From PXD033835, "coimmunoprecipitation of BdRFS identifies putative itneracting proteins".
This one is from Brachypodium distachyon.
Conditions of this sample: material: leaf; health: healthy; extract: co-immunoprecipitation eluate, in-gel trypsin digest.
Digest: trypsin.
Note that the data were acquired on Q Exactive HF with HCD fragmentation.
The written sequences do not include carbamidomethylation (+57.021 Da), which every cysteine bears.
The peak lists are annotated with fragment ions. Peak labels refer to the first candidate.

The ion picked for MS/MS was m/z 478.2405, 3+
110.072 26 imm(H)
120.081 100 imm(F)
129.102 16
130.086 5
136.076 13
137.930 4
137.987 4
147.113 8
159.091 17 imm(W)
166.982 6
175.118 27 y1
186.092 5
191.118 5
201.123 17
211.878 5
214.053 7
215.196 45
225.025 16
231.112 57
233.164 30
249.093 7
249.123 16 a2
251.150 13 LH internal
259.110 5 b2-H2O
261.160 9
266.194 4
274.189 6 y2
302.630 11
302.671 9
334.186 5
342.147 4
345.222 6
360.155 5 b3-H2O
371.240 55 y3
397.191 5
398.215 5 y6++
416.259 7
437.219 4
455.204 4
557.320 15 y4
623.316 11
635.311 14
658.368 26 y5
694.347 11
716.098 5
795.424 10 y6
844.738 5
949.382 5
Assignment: EFTM[Oxidation]LHTWPVR
Assignment confidence: almost certain
Other candidates: none
Molecular formula: C66H97N17O17S
Mass error: +1.9 ppm
Species: Brachypodium distachyon
Observed mass: 1431.700 Da
Order not shown by the fragments: E1-L5